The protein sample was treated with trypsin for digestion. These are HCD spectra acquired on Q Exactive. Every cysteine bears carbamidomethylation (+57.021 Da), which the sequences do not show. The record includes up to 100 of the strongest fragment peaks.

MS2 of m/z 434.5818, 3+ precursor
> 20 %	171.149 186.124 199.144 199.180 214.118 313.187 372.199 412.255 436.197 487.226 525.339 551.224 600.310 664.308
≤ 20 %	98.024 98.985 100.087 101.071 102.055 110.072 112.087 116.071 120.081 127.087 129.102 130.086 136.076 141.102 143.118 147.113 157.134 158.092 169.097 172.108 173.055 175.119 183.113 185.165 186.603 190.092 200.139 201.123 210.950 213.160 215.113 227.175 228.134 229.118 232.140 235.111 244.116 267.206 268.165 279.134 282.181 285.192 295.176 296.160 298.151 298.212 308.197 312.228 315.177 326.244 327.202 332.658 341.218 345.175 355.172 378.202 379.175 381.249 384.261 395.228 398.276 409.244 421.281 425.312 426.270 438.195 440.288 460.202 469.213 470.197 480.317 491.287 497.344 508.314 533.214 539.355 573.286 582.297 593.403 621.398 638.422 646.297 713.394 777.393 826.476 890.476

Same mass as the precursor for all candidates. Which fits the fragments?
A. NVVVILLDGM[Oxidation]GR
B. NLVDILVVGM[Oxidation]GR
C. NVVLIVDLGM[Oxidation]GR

A, namely NVVVILLDGM[Oxidation]GR. b and y ions with a match: 15 for A, 7 for B and 12 for C.

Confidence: very high, 99%
Fragment annotation: 175.119 is y1; 232.140 is y2; 379.175 is y3; 190.092 is y3 2+; 436.197 is y4; 551.224 is y5; 664.308 is y6; 332.658 is y6 2+; 777.393 is y7; 890.476 is y8; 214.118 is b2; 313.187 is b3; 412.255 is b4; 525.339 is b5; 638.422 is b6; 158.092 is y1-NH3; 215.113 is y2-NH3; 315.177 is y3-CH4SO; 372.199 is y4-CH4SO; 487.226 is y5-CH4SO; 533.214 is y5-H2O; 600.310 is y6-CH4SO; 646.297 is y6-H2O; 713.394 is y7-CH4SO; 826.476 is y8-CH4SO; 295.176 is b3-H2O; 296.160 is b3-NH3; 395.228 is b4-NH3; 508.314 is b5-NH3; 621.398 is b6-NH3; 186.124 is a2; 285.192 is a3; 384.261 is a4; 497.344 is a5; 171.149 is VV-CO internal; 173.055 is DG internal; 185.165 is VI-CO internal; 199.144 is VV internal; 199.180 is IL-CO internal; 201.123 is LD-CO internal; 213.160 is VI internal; 227.175 is IL internal; 229.118 is LD internal; 298.212 is VVV internal; 312.228 is VVI internal; 326.244 is VIL internal; 425.312 is VVIL internal; 112.087 is Imm-R-NH3